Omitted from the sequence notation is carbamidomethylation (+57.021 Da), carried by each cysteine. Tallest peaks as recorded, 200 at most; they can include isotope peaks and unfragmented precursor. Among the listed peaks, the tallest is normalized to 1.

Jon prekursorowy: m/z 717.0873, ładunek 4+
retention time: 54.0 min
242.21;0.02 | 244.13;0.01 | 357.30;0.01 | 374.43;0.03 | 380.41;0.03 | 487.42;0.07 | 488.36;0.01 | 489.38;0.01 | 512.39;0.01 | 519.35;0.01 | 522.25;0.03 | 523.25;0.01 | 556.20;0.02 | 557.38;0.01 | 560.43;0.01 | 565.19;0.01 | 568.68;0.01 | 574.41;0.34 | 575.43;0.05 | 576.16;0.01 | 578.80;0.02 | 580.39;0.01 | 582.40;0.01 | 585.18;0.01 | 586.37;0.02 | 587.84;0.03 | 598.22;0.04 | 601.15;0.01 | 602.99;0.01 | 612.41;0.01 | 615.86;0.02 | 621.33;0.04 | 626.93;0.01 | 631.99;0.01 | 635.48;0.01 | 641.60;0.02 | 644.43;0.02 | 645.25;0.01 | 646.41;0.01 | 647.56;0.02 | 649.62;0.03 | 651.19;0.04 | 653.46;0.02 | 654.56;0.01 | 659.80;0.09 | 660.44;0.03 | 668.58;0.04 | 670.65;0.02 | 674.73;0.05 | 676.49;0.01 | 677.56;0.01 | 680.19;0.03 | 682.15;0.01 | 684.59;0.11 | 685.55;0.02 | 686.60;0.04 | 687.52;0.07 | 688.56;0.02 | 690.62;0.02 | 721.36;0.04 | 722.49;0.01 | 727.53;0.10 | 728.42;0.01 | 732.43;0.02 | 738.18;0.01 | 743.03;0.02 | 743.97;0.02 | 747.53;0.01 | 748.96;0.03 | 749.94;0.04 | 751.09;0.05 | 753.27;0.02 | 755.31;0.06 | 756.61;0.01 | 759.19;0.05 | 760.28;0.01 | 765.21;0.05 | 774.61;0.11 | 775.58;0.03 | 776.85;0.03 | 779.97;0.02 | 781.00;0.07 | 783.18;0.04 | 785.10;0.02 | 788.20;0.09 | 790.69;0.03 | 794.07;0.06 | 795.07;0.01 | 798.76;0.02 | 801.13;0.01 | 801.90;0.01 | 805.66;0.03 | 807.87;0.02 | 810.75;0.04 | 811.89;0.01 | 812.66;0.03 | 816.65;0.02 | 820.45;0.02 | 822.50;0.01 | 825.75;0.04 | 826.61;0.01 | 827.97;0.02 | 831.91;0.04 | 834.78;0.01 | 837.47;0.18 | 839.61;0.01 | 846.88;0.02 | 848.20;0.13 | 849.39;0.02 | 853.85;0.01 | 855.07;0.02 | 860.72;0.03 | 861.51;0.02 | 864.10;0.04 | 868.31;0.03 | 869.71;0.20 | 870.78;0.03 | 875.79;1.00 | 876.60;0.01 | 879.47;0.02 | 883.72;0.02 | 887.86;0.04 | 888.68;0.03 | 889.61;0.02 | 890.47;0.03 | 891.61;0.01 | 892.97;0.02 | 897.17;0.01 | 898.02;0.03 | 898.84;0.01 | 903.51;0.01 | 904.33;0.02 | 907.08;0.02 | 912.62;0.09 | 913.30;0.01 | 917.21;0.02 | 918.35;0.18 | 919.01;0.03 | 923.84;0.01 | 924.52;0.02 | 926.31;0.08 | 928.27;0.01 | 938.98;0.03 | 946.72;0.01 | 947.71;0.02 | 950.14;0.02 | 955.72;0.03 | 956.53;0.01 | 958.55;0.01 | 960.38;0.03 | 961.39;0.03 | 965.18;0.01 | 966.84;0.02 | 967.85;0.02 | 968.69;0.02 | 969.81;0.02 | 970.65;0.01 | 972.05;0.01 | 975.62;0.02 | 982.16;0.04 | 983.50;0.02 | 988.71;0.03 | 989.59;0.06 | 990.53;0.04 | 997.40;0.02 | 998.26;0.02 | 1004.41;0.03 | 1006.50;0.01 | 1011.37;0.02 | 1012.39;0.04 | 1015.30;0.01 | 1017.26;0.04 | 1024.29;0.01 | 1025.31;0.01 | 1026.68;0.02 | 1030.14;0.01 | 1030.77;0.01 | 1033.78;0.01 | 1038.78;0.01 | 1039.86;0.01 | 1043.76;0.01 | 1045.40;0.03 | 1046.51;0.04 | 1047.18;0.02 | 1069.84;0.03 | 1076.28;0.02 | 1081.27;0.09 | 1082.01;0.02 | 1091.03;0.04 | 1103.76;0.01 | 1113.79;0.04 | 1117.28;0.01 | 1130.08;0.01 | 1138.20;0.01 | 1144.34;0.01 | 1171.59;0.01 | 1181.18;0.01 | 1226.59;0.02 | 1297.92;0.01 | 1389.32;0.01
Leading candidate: none found
Neutral mass: 2864.320 Da

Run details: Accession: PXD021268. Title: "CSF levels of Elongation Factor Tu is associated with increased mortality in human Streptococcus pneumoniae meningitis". Sample organism: Homo sapiens. Conditions of this sample: material: cerebrospinal fluid; clinical group: pneumococcal meningitis; time: hospital admission, before antibiotics. Digestion of the proteins employed trypsin. Instrument: LTQ Orbitrap; fragmentation: CID. The fragment scans are low resolution (about ±0.5 m/z).